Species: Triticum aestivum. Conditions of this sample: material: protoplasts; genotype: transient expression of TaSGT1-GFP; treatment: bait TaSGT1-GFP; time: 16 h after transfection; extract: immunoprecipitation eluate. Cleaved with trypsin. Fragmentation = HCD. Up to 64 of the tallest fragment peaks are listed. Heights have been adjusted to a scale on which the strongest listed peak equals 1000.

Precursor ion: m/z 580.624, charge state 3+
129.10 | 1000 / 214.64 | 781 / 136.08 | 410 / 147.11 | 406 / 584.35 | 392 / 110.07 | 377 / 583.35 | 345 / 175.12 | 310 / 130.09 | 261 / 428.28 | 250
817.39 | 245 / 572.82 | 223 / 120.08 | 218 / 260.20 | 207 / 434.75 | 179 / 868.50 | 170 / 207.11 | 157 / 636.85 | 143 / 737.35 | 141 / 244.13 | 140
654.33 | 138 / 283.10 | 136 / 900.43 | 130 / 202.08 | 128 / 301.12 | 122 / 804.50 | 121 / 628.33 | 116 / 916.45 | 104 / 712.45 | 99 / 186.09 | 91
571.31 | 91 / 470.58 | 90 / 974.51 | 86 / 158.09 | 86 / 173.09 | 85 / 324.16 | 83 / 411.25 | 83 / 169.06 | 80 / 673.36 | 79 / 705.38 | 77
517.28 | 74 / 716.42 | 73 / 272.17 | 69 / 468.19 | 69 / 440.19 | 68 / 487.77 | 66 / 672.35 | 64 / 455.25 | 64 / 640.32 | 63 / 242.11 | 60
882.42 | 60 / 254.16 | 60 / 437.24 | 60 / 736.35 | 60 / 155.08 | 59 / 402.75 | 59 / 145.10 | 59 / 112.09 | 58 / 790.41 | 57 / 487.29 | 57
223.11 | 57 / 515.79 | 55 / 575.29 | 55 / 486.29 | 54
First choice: SNEHQGIGFLNDPRR 99%
Molecular formula: C73H114N26O24
Calculated mass: 1738.8499 Da
Backbone bonds with an ion: 7 of 14
Measured neutral mass: 1738.850 Da
Peak assignments: 110.07 is H immonium, 112.09 is R-NH3 immonium, 120.08 is F immonium, 158.09 is y1-NH3+, 175.12 is y1+, 202.08 is b2+, 214.64 is y3++, 411.25 is y3-NH3+, 428.28 is y3+, 440.19 is a4+, 468.19 is b4+, 470.58 is y12+++, 487.77 is y8++, 572.82 is y10++, 628.33 is y11-NH3++, 636.85 is y11++, 640.32 is y5-NH3+, 705.38 is y12++